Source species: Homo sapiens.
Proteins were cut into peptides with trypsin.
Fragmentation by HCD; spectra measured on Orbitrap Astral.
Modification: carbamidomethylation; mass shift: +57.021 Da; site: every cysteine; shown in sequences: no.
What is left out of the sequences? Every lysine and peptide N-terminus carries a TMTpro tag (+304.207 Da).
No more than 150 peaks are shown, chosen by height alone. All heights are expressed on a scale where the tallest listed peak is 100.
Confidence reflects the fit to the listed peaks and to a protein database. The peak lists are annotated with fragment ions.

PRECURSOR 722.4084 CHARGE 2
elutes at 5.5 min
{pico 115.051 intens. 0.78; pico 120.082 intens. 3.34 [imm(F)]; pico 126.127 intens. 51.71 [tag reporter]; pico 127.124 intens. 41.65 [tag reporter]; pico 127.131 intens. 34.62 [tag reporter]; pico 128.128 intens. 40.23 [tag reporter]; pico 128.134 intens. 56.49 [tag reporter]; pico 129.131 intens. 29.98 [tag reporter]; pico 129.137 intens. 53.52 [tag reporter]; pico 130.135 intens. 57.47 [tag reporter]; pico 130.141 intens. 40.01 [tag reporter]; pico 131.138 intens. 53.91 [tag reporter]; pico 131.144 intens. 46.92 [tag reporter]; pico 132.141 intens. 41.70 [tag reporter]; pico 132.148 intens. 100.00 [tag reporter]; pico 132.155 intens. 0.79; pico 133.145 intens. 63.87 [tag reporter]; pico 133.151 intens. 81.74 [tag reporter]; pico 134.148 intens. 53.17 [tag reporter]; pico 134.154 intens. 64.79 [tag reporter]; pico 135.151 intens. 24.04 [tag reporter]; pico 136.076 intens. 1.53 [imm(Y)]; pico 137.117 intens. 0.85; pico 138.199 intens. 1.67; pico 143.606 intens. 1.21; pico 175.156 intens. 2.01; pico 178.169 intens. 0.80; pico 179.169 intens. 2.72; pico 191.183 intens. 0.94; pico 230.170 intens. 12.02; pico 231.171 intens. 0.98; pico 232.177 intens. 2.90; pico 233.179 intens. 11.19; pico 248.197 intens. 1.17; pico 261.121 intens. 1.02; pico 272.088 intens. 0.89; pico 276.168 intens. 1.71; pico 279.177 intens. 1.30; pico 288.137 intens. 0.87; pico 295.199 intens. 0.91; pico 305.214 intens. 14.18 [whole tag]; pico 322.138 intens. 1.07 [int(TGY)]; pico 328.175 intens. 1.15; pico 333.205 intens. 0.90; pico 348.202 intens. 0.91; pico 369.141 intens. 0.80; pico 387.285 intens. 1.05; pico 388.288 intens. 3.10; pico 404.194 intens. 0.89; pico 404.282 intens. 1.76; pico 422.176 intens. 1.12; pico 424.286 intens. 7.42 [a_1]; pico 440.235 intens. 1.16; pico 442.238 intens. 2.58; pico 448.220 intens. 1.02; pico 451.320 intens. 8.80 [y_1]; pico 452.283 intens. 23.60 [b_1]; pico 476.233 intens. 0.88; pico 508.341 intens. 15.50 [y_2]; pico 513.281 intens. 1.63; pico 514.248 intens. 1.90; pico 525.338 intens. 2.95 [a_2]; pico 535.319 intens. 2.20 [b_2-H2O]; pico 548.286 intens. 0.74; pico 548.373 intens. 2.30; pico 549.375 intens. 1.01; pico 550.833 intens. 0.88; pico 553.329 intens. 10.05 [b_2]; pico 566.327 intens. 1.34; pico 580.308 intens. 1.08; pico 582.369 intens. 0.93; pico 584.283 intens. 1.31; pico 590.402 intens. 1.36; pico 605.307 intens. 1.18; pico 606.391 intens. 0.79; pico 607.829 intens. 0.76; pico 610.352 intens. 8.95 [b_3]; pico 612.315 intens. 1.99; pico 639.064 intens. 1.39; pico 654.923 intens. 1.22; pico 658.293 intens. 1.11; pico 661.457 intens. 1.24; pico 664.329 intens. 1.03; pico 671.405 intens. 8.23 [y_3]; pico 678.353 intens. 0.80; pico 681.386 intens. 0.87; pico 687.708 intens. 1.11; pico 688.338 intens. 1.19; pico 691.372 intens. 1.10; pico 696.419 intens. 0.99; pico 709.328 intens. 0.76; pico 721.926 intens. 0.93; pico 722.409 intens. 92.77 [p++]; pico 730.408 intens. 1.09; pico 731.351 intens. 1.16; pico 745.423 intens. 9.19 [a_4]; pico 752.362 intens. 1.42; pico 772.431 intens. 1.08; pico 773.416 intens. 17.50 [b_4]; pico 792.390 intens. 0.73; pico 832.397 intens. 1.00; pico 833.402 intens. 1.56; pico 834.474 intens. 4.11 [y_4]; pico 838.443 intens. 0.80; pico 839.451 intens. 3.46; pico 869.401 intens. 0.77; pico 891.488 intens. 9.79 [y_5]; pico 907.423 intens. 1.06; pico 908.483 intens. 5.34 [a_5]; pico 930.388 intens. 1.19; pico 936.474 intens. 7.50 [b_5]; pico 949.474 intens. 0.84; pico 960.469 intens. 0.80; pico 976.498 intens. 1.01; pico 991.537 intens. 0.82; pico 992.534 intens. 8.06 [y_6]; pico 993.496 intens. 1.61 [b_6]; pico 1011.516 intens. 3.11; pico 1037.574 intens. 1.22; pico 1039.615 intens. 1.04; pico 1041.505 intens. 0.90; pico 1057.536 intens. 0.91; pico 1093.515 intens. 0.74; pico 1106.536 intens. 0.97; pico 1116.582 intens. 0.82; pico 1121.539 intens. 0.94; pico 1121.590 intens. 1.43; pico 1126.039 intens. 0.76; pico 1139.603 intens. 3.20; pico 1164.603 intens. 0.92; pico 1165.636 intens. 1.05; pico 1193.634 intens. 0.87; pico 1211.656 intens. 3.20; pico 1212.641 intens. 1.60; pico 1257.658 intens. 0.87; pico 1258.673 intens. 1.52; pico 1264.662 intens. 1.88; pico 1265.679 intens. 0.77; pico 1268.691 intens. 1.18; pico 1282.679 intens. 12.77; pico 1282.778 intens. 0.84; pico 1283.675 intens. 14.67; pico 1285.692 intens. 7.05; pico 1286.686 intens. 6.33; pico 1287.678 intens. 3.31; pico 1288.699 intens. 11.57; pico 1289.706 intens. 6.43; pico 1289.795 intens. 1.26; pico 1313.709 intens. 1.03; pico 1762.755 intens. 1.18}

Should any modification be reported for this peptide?
No, nothing to report.

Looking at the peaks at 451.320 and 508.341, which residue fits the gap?
Delta = 57.021; match: glycine (G) (residue mass 57.021).

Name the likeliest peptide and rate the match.
FTGYYGK 0.99